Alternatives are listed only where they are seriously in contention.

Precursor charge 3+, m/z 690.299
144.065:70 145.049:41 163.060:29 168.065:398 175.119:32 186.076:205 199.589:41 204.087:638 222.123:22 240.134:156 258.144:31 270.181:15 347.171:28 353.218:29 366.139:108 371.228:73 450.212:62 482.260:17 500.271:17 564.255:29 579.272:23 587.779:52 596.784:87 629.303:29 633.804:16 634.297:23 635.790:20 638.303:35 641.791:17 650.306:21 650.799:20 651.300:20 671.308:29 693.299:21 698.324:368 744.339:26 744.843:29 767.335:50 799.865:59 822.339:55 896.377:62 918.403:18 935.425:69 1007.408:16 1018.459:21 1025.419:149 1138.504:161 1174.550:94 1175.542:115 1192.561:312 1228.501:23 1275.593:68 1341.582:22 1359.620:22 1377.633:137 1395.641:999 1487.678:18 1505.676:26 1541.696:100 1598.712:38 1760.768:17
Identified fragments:
144.065 → HexNAc fragment oxonium
168.065 → HexNAc-2H2O oxonium
175.119 → y1+
186.076 → HexNAc-H2O oxonium
204.087 → HexNAc oxonium
240.134 → b2-H2O+
258.144 → b2+
353.218 → b3-H2O+
366.139 → HexHexNAc oxonium
371.228 → b3+
450.212 → y4+
482.260 → b4-H2O+
500.271 → b4+
564.255 → y5+
596.784 → Y0++
693.299 → y6+
698.324 → Y1++
799.865 → Y2++
822.339 → y7+
918.403 → y8-NH3+
935.425 → y8+
1192.561 → Y0+
1395.641 → Y1+
1541.696 → Y1+Fuc+
1598.712 → Y2+
1760.768 → Y3+
ID: EKIEEN[Glycan:HexNAc2Hex2Fuc1]GSMR - 90%
Modifications: an N-glycan of composition HexNAc2Hex2Fuc1 on N6; Molecular formula: C81H137N17O43S; Explained intensity: 73%; Precursor neutral mass: 2067.875 Da

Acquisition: The material is from Rattus norvegicus. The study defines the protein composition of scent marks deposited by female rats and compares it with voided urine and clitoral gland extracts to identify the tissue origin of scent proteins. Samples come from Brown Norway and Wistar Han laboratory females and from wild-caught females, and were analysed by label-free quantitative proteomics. Recorded for this sample: method: nanoLC-MS/MS, data-dependent acquisition, label-free. Enzymatic digestion was performed using trypsin.